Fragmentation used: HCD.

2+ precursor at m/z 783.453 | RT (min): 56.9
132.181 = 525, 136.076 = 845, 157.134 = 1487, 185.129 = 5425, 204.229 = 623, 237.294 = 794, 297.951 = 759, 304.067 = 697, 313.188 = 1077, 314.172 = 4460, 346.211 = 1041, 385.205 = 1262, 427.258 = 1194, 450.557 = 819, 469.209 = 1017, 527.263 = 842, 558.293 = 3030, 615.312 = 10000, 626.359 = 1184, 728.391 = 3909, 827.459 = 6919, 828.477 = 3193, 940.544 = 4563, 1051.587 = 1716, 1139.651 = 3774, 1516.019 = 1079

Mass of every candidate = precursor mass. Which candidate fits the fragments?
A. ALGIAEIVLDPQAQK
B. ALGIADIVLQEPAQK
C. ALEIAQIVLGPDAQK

ALEIAQIVLGPDAQK, listed as C.

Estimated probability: 0.99
Peak labels:
ion	m/z
y3	346.211
y5	558.293
y6	615.312
y7	728.391
y8	827.459
y9	940.544
y11	1139.651
b2	185.129
b3	314.172
b4	427.258
b6	626.359
y10-NH3	1051.587
a2	157.134
int IAQ	313.188